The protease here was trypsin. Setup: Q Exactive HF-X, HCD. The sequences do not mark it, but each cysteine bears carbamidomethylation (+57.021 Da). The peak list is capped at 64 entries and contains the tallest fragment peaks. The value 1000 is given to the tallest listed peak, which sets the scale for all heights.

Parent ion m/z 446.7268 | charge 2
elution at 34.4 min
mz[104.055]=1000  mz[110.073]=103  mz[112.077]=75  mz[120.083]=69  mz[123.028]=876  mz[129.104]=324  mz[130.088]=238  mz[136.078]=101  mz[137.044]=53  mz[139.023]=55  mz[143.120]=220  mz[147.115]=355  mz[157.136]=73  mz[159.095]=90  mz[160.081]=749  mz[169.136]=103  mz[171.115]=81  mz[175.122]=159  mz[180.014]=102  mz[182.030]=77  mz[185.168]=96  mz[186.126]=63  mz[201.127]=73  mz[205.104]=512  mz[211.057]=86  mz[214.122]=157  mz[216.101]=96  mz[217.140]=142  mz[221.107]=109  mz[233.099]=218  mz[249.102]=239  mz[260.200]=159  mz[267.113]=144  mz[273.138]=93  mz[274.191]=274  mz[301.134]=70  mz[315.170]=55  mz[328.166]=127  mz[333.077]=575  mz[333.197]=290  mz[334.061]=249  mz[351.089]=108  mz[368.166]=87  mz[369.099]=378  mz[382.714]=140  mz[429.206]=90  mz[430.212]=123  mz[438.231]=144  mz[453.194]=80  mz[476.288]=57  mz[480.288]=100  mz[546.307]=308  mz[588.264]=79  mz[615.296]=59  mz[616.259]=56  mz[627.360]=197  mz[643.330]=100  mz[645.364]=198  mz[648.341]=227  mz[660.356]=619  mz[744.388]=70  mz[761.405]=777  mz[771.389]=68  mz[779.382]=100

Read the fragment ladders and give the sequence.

Neutral precursor mass: 891.439 Da, from m/z 446.7268 at charge 2+.

y series, C-terminal end first, starting from the mass of water plus a proton (19.018):
y1 147.115: +128.097 = K
y2 333.197: +186.082 = W
y4 546.307: +213.110 = perhaps G + R, or N + V (order unknown)
y5 660.356: +114.049 = N
y6 761.405: +101.049 = T
Last y ion to whole peptide (MH+): 131.04 = M

What the steps support is MTN[213.110 Da]WK; they leave the rest open.

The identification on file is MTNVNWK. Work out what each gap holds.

213.110 Da is VN, whose residues add up to 213.111.
Calculated mass 891.427 Da; observed 891.439 Da.

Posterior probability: 0.98
Fragment assignments: imm M at 104.055 | y1-H2O at 129.104 | y1-NH3 at 130.088 | y1 at 147.115 | imm W at 159.095 | a2 at 205.104 | b2 at 233.099 | int. TNV at 315.170 | int. NVN at 328.166 | y2 at 333.197 | y3-NH3 at 430.212 | y4 at 546.307 | y5-NH3 at 643.330 | y5 at 660.356 | y6 at 761.405